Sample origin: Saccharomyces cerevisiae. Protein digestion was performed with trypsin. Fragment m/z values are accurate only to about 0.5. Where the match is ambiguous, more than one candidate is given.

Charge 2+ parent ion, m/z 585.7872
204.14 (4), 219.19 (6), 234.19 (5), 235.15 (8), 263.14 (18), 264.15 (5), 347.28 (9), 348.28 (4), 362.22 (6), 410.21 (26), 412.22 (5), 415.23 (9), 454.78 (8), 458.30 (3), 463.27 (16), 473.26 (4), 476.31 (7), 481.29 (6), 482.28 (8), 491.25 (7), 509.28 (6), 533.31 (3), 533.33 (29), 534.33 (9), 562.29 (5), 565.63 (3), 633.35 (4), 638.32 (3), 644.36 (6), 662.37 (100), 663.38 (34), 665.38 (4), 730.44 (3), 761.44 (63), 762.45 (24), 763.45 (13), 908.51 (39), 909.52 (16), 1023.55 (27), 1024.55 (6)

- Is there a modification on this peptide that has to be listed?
  Modifications to report: none.

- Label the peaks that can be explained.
  y2 +SK 234.19
y3 +I 347.28
y4 +E 476.31
y5 +G 533.33
y6 +E 662.37
y7 +V 761.44
y8 +F 908.51
y8 2+ 454.78
y9 +D 1023.55
b2 +FD 263.14
b3 +F 410.21
b4 +V 509.28
b5 +E 638.32
y4-H2O 458.30
y6-H2O 644.36
b4-H2O 491.25
a2 235.15
a4 481.29
y5 iso1 534.33
y6 iso1 663.38
y7 iso1 762.45
y8 iso1 909.52

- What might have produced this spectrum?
  1. FDFVEGEISK, probability 99%

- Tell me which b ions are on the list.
  b2, b3, b4 and b5.

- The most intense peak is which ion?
  m/z 662.37 is assigned as y6, that is, the last 6 residues (EGEISK), charge 1+.

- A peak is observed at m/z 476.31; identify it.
  Peak m/z 476.31 -> y4: the last 4 residues (EISK), charge 1+.

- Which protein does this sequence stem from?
  Glutathione S-transferase 1 (GTT1, P40582), residues 160 to 169.